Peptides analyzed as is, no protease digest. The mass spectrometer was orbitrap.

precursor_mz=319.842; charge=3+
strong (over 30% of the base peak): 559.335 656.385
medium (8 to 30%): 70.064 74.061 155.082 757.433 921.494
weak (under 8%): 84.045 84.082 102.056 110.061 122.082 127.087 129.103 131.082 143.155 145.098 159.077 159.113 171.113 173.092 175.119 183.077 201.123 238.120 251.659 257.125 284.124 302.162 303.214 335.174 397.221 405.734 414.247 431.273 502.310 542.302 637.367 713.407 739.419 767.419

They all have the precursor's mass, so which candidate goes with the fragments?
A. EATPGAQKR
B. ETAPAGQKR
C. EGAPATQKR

Candidate A, EATPGAQKR.

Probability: 99%
Identified fragments: 175.119 -> y1; 303.214 -> y2; 431.273 -> y3; 502.310 -> y4; 251.659 -> y4^2+; 559.335 -> y5; 656.385 -> y6; 757.433 -> y7; 414.247 -> y3-17; 542.302 -> y5-17; 739.419 -> y7-18; 405.734 -> y8-18^2+; 183.077 -> b2-18; 284.124 -> b3-18; 102.056 -> a1; 173.092 -> a2; 127.087 -> int PG-28; 155.082 -> int PG; 257.125 -> int GAQ; 70.064 -> Imm-P; 74.061 -> Imm-T; 84.045 -> Imm-E-18; 84.082 -> Imm-K-17